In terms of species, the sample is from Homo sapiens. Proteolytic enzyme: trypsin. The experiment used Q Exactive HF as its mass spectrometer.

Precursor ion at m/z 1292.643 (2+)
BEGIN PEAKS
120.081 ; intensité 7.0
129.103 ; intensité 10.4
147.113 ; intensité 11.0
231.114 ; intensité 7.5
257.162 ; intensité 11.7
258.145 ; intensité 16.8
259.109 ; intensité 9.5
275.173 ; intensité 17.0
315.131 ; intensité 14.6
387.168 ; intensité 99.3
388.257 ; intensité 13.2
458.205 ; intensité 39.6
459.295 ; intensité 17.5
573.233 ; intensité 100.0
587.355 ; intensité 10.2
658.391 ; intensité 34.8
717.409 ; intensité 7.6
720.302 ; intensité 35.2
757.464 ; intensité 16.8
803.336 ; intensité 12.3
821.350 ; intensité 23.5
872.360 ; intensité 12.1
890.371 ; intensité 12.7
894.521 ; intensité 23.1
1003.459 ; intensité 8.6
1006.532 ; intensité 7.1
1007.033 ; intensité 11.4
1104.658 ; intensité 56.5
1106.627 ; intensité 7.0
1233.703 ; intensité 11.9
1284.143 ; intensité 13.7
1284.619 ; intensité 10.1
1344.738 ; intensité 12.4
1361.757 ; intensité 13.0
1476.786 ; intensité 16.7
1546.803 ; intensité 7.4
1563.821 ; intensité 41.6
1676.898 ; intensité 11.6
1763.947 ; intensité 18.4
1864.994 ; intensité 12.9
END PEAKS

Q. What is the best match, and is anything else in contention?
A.
1. (-17.03)-QFQADFTSLSDQEPLHVAQALQK [99%]

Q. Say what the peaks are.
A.
147.11	y1 +K
275.17	y2 +Q
388.26	y3 +L
459.30	y4 +A
587.36	y5 +Q
658.39	y6 +A
757.46	y7 +V
894.52	y8 +H
1104.66	y10 +PL
1233.70	y11 +E
1361.76	y12 +Q
1476.79	y13 +D
1563.82	y14 +S
1676.90	y15 +L
1763.95	y16 +S
1864.99	y17 +T
1006.53	y18^2 +F
259.11	b2 +(-17.03)-QF
387.17	b3 +Q
458.21	b4 +A
573.23	b5 +D
720.30	b6 +F
821.35	b7 +T
129.10	y1-H2O
257.16	y2-H2O
258.15	y2-NH3
1344.74	y12-NH3
1546.80	y14-NH3
803.34	b7-H2O
890.37	b8-H2O
1003.46	b9-H2O
231.11	a2
315.13	QAD internal
120.08	Imm-F
1007.03	y18^2 13C

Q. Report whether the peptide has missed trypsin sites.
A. There are none.

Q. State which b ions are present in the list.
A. b2, b3, b4, b5, b6 and b7.

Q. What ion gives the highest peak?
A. The annotation at m/z 573.233 is b5, which stands for the first 5 residues (QFQAD), charge 1+.

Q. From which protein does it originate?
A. Plasminogen activator inhibitor 1 (SERPINE1, P05121), residues 324 to 346.